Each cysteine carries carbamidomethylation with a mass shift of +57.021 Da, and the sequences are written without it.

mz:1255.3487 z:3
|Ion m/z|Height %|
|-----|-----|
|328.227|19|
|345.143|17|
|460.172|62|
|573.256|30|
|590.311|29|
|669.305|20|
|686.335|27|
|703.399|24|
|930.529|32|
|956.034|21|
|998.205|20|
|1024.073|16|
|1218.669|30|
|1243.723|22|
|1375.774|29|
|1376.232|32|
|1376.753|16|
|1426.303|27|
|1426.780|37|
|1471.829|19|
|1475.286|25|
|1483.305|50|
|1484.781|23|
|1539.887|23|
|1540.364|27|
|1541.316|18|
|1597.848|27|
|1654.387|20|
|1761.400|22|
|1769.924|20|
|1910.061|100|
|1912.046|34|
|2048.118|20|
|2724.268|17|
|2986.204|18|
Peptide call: IITENDINTSNIYILHPLNDNISLLNILSQEVK
Conf.: probable
Close rivals: none found
Monoisotopic mass: 3763.0044 Da | Intensity explained: 47% | Bonds covered: 13 of 32 | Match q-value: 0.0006 | Measured neutral mass: 3763.024 Da | Stretches of unproven order: I1-T3, N5-D6, S10-I12, Y13-L15, P17-I22, S23-L25, N26-I27, S29-K33
Marked peaks: 328.227 b3; 345.143 internal TEN; 590.311 y5; 669.305 b6-NH3; 686.335 b6; 703.399 y6; 930.529 y8; 1024.073 y18²⁺; 1218.669 y21²⁺; 1243.723 y11; 1375.774 y24²⁺; 1426.303 y25²⁺; 1483.305 y26²⁺; 1654.387 y29²⁺; 1910.061 y17

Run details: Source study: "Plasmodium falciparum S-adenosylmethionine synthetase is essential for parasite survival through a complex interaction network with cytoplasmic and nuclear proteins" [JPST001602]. Experimental condition: organism: Plasmodium falciparum; strain: NF54; extract: streptavidin pull-down of biotinylated proteins; method: nanoLC-MS/MS Orbitrap Exploris 480 DDA positive mode. Protein cleavage by trypsin. The method of fragmentation was HCD.